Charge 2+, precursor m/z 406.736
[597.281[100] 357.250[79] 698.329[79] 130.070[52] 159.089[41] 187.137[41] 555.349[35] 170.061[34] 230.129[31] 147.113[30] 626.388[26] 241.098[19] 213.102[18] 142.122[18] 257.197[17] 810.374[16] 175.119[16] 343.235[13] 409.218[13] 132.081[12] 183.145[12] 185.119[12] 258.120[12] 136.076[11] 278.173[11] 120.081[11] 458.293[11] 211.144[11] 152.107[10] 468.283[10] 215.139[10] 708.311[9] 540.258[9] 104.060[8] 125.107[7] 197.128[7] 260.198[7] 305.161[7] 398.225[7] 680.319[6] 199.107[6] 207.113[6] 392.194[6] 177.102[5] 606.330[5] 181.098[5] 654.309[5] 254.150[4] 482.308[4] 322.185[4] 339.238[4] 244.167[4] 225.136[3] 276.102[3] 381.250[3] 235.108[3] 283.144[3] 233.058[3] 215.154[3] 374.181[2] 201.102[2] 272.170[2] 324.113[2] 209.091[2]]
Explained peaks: 147.113 [y1], 159.089 [imm. W], 230.129 [a2], 258.120 [b2], 260.198 [y2], 278.173 [y5 2+], 339.238 [y3-H2O], 357.250 [y3], 398.225 [precursor-NH3 2+], 458.293 [y4], 555.349 [y5], 626.388 [y6]
Match: WAPTPLK (confidence 99%)
Modifications: none
Calculated monoisotopic mass: 811.4592 Da
Cleavages seen: 6 of 6
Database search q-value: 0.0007
Measured neutral mass: 811.457 Da
Specificity: one end was not made by the enzyme
Order not shown by the fragments: none

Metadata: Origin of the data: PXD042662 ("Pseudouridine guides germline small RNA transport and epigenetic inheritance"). Organism(s): Arabidopsis thaliana. Sample conditions: extract: anti-GFP immunoprecipitation. The protease used was trypsin. The mass spectrometer was Orbitrap Exploris 480.